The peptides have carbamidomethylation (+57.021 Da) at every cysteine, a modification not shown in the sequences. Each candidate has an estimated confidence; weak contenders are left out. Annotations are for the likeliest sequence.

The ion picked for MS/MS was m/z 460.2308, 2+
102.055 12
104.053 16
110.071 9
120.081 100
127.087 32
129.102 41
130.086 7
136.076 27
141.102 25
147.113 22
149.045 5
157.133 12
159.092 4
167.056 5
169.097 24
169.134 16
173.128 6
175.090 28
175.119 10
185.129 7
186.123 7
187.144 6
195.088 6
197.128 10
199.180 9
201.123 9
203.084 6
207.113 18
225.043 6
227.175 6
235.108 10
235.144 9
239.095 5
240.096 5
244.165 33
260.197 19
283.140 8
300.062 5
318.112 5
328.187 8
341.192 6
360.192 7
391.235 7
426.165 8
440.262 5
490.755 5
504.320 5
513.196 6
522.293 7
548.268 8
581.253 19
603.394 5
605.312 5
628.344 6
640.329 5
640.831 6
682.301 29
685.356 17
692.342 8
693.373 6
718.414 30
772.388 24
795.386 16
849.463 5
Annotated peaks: immonium F = 120.081, y1-H2O = 129.102, y1-NH3 = 130.086, immonium Y = 136.076, y1 = 147.113, a2 = 207.113, b2 = 235.108, y2 = 260.197, int YFD = 426.165, int SYFD = 513.196, y4 = 522.293, y5 = 685.356, y6 = 772.388
Potential peptides:
* FSYFDIK	confident, 99%
Modified residues: none; Formula: C46H62N8O12; Theoretical neutral mass: 918.4487 Da; Matched intensity: 36%; Backbone bonds with an ion: 5 of 6; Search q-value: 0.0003; Residues whose order the peaks leave open: F4-D5
Probably mixed in: AMDVLFPK (2+), giving b2 = 203.084, y2 = 244.165, b3 = 318.112, y3 = 391.235, y4 = 504.320, y6 = 718.414

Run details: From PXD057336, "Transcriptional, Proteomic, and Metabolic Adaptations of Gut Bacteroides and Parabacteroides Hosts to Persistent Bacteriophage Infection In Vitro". Protease used: trypsin. MS instrument: Orbitrap Exploris 480 | fragmentation: HCD.